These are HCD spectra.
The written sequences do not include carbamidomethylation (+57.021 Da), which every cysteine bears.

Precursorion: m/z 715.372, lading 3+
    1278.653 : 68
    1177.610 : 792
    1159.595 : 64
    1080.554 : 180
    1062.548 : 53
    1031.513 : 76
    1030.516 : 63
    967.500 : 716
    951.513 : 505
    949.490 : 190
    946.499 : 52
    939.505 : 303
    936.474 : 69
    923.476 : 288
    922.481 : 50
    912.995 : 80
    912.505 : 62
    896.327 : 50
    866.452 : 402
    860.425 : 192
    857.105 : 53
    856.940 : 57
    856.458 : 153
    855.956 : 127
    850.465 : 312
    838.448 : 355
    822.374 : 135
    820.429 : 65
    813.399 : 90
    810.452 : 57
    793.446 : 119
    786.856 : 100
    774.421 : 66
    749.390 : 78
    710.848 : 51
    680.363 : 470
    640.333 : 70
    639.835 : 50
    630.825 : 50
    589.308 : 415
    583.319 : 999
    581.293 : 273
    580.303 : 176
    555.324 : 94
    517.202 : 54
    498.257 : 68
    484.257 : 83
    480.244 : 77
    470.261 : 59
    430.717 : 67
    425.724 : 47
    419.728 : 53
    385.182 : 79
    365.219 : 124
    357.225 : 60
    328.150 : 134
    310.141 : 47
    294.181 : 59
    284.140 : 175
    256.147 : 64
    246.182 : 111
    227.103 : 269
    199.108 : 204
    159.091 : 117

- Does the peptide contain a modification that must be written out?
  No modifications to list.

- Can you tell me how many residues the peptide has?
  It has 19 residues.

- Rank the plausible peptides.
  RLSPEPWTPETGLVTDAFK
Confidence: secure, 99%
Other contenders: none in contention

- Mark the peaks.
  159.091 imm. W, 199.108 internal-TP, 227.103 internal-PE, 284.140 internal-PW, 294.181 y2, 310.141 internal-TPE-H2O, 328.150 internal-TPE, 357.225 b3, 365.219 y3, 480.244 y4, 484.257 b8^2, 498.257 internal-PETGL, 555.324 a5, 580.303 y11-H2O^2, 581.293 y5, 583.319 b5, 589.308 y11^2, 630.825 y12-H2O^2, 639.835 y12^2, 640.333 y12^2 iso1, 793.446 y7, 850.465 y8, 866.452 b7, 939.505 a8, 949.490 b8-H2O, 951.513 y9, 967.500 b8, 1062.548 y10-H2O, 1080.554 y10, 1159.595 y11-H2O, 1177.610 y11, 1278.653 y12

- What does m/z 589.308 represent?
  The identity of the m/z 589.308 peak is y11^2: the last 11 residues (PETGLVTDAFK), charge 2+.

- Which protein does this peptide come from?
  Fatty acid CoA ligase Acsl3 (ACSL3, O95573), residues 681 to 699 (other genes whose proteins hold it: 1).